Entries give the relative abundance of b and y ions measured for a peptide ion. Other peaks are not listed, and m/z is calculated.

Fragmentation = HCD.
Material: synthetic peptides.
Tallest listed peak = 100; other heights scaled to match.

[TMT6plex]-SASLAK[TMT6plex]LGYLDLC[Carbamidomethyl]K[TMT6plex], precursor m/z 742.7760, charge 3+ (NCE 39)
    (317.202,57) b1
    (376.276,96) y1
    (388.239,40) b2
    (475.271,47) b3
    (508.829,94) b6++
    (536.306,55) y2
    (565.371,45) b7++
    (588.355,36) b4
    (593.882,53) b8++
    (649.390,98) y3
    (659.393,32) b5
    (675.413,43) b9++
    (731.955,19) b10++
    (764.417,40) y4
    (784.468,11) y9++
    (789.469,100) b11++
    (819.986,13) y10++
    (846.011,9) b12++
    (876.528,6) y11++
    (877.501,26) y5
    (920.044,11) y12++
    (926.026,6) b13++
    (955.563,13) y13++
    (1016.650,6) b6
    (1040.565,11) y6
    (1097.586,34) y7
    (1129.734,2) b7
    (1186.756,4) b8
    (1210.670,17) y8
    (1349.819,2) b9

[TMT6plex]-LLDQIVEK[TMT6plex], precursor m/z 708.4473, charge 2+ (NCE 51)
    (343.254,65) b1
    (359.239,2) y4++
    (376.276,25) y1
    (456.338,20) b2
    (505.318,14) y2
    (571.365,100) b3
    (604.387,10) y3
    (699.424,30) b4
    (717.471,2) y4
    (812.508,3) b5

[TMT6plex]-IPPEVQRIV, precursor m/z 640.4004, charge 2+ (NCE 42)
    (118.086,1) y1
    (231.170,29) y2
    (343.254,100) b1
    (387.271,7) y3
    (420.751,9) y7++
    (440.307,4) b2
    (469.277,10) y8++
    (515.330,10) y4
    (525.319,8) b7++
    (614.398,24) y5
    (666.402,22) b4
    (743.441,9) y6
    (765.471,7) b5
    (840.494,26) y7
    (893.529,3) b6
    (937.547,92) y8

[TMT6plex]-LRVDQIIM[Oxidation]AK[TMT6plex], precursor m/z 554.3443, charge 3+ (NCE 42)
    (250.181,8) b2++
    (343.254,2) b1
    (357.229,100) b4++
    (376.276,16) y1
    (421.258,30) b5++
    (447.313,21) y2
    (477.800,14) b6++
    (499.355,1) b2
    (534.342,8) b7++
    (594.348,4) y3
    (707.432,2) y4
    (713.451,11) b4
    (841.509,8) b5
    (954.593,4) b6
    (1067.677,1) b7

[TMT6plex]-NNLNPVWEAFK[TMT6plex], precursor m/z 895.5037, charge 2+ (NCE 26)
    (344.213,16) b1
    (376.276,46) y1
    (458.256,19) b2
    (523.344,22) y2
    (553.316,1) y7++
    (571.340,43) b3
    (594.381,38) y3
    (685.383,100) b4
    (723.424,22) y4
    (782.436,5) b5
    (881.504,30) b6
    (909.503,29) y5
    (1008.572,5) y6
    (1067.583,12) b7
    (1105.624,65) y7
    (1196.626,18) b8
    (1219.667,25) y8
    (1267.663,9) b9
    (1332.751,9) y9
    (1414.732,14) b10
    (1446.794,6) y10

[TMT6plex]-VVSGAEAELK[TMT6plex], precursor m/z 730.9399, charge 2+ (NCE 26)
    (329.239,100) b1
    (376.276,46) y1
    (428.307,73) b2
    (489.360,55) y2
    (515.339,27) b3
    (572.361,8) b4
    (643.398,20) b5
    (689.440,38) y4
    (772.440,33) b6
    (818.482,17) y5
    (843.477,14) b7
    (946.541,19) y7
    (972.520,26) b8
    (1033.573,41) y8
    (1132.641,51) y9

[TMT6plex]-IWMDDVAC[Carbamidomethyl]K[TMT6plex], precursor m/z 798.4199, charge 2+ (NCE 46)
    (343.254,100) b1
    (376.276,31) y1
    (529.334,31) b2
    (536.306,26) y2
    (607.344,23) y3
    (660.374,6) b3
    (706.412,11) y4
    (775.401,20) b4
    (821.439,5) y5
    (890.428,44) b5
    (936.466,3) y6
    (989.496,2) b6
    (1060.533,2) b7
    (1067.506,2) y7

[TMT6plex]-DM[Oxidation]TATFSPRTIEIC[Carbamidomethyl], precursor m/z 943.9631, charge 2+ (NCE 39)
    (179.048,47) y1
    (292.133,16) y2
    (345.197,100) b1
    (421.175,1) y3
    (492.233,4) b2
    (593.280,3) b3
    (664.317,4) b4
    (765.365,5) b5
    (791.408,2) y6
    (798.400,3) b12++
    (888.461,14) y7
    (975.493,6) y8
    (999.465,5) b7
    (1122.561,10) y9
    (1223.609,6) y10
    (1294.646,26) y11
    (1395.694,7) y12

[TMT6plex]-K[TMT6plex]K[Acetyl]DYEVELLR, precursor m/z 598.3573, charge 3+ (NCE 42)
    (175.119,100) y1
    (288.203,7) y2
    (294.218,6) b1++
    (379.270,7) b2++
    (401.287,26) y3
    (436.784,84) b3++
    (518.316,12) b4++
    (530.330,6) y4
    (582.837,62) b5++
    (587.428,2) b1
    (629.398,13) y5
    (632.371,23) b6++
    (696.892,33) b7++
    (753.434,4) b8++
    (758.441,4) y6
    (809.976,3) b9++
    (872.561,1) b3
    (921.504,19) y7
    (1036.531,4) y8
    (1164.667,2) b5
    (1206.636,5) y9
    (1392.777,1) b7

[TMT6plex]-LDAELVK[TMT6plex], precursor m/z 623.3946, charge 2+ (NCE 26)
    (343.254,30) b1
    (376.276,51) y1
    (458.281,100) b2
    (475.344,27) y2
    (529.318,15) b3
    (588.428,24) y3
    (658.361,27) b4
    (717.471,18) y4
    (771.445,29) b5
    (788.508,72) y5
    (870.513,37) b6
    (903.535,49) y6

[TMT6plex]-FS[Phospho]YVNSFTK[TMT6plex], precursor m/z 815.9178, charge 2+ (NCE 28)
    (376.276,100) y1
    (377.239,84) b1
    (477.323,44) y2
    (544.237,47) b2
    (624.392,31) y3
    (711.424,61) y4
    (806.369,44) b4
    (825.467,92) y5
    (920.412,22) b5
    (924.535,68) y6
    (1087.599,98) y7
    (1254.597,14) y8